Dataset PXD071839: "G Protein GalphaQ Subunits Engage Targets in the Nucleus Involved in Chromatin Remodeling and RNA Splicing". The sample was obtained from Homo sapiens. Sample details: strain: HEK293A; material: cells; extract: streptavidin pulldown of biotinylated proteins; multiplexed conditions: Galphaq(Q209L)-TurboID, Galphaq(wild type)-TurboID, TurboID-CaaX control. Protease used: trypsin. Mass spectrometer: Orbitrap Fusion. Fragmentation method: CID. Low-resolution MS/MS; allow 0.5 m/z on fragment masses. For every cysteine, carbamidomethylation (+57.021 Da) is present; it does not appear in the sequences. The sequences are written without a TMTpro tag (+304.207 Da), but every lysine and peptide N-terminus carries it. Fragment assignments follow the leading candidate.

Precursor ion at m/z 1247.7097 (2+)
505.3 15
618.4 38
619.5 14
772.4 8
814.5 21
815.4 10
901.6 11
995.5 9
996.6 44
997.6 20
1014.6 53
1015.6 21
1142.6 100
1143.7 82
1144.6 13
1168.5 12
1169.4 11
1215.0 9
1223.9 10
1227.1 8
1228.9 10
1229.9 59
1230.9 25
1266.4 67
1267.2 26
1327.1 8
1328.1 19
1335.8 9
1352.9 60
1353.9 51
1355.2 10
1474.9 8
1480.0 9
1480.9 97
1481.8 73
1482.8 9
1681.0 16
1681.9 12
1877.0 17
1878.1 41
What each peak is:
- 772.4: y(4)
- 1142.6: y(7) +PCL
- 1480.9: y(10) +PQI
- 1681.0: y(12) +SL
- 1877.0: y(14) +PV
- 995.5: y(15)++ +L
- 505.3: b(2) +EA
- 618.4: b(3) +L
- 814.5: b(5) +PV
- 901.6: b(6) +S
- 1014.6: b(7) +L
- 1352.9: b(10) +PQI
- 996.6: b(7)-H2O
- 1335.8: b(10)-NH3
- 619.5: b(3) isotope
- 815.4: b(5) isotope
- 997.6: b(7)-H2O isotope
- 1015.6: b(7) isotope
- 1143.7: y(7) isotope
- 1353.9: b(10) isotope
- 1481.8: y(10) isotope
- 1681.9: y(12) isotope
Peptide call: EALPVSLPQIPCLSSFK 90%
Modified residues: only the fixed ones; Chemical formula: C102[13C]14H190N22[15N]4O31S; Calculated monoisotopic mass: 2493.4162 Da; Precursor error: -4.6 ppm; Explained intensity: 69%; Bond coverage: 7 of 16; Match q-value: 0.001; Source protein: Probable ATP-dependent RNA helicase DDX20 (DDX20, Q9UHI6); Taxon: Homo sapiens; Neutral mass: 2493.405 Da; Residues whose order the peaks leave open: E1-A2, P4-V5, P8-I10, P11-L13, S14-K17